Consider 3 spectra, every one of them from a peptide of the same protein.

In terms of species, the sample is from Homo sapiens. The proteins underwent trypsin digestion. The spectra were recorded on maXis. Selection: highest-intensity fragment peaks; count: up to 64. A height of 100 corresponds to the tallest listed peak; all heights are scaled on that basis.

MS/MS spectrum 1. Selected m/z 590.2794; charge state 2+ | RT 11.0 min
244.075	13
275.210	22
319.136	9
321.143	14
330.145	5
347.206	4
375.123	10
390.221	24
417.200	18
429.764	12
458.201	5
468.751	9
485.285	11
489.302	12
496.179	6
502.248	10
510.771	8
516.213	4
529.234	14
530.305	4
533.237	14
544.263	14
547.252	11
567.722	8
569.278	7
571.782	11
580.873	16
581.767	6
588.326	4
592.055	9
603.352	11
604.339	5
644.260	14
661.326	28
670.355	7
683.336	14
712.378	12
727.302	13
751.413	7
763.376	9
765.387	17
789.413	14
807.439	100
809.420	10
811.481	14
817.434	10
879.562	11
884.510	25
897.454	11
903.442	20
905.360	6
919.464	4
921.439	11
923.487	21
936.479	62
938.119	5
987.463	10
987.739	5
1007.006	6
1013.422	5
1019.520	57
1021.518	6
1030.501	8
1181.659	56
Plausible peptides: {"C(+57.02)T(-18.01)EGFNVDKK": "strong"}
Peak labels:
y2	275.210
y4	489.302
y5	603.352
y7	807.439
y8	936.479
y8^2	468.751
y9	1019.520
b2	244.075
b8	905.360
y7-18	789.413
y8-17	919.464
precursor-17^2	581.767

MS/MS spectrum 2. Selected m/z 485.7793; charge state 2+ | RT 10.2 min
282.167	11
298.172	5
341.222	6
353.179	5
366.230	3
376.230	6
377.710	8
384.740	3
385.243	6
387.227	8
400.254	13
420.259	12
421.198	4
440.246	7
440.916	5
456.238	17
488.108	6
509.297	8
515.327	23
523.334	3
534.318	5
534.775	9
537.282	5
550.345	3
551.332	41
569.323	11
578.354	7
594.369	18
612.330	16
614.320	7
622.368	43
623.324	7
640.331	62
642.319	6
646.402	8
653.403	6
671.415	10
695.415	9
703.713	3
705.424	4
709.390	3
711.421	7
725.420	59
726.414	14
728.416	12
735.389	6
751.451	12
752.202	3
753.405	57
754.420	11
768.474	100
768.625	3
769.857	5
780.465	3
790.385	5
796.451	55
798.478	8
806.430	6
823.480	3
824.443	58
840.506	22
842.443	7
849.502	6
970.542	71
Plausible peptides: {"MAPRPSLAK": "very strong"}
Peak labels:
y6	671.415
y7	768.474
y7^2	384.740
y8^2	420.259
b4	456.238
b6	640.331
b7	753.405
b8	824.443
y4-18	400.254
y6-18	653.403
y7-17	751.451
y7-17^2	376.230
b7-18	735.389
b8-18	806.430
a6	612.330
a8	796.451
internal-PRPSL	551.332
internal-PRPSLA	622.368

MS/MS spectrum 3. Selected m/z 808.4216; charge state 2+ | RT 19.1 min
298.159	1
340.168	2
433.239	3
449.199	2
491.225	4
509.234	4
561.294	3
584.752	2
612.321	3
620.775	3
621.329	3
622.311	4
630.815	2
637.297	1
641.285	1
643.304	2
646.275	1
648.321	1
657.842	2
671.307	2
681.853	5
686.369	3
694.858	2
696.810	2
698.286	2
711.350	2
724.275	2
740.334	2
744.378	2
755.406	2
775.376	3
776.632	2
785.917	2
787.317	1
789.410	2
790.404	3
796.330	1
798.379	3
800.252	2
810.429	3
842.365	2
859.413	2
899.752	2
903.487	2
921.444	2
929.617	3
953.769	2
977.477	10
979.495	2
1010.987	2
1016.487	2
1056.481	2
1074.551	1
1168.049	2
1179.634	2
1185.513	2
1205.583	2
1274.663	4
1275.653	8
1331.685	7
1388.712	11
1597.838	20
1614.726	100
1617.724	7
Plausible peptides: {"QVGGPSLTSDLQAQSK": "very strong"}
Peak labels:
y4	433.239
y5	561.294
y7	789.410
y9	977.477
y12	1274.663
y13	1331.685
y14	1388.712
y14^2	694.858
y15^2	744.378
y8-17	859.413
y13-17^2	657.842
b6-17	509.234
b7-18	621.329
b7-17	622.311

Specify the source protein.
Vitronectin (VTN, P04004).

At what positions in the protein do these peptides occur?
CTEGFNVDKK (28-37), QVGGPSLTSDLQAQSK (92-107), MAPRPSLAK (359-367).

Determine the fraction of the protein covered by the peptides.
Together they cover 35 out of 478 residues (7%).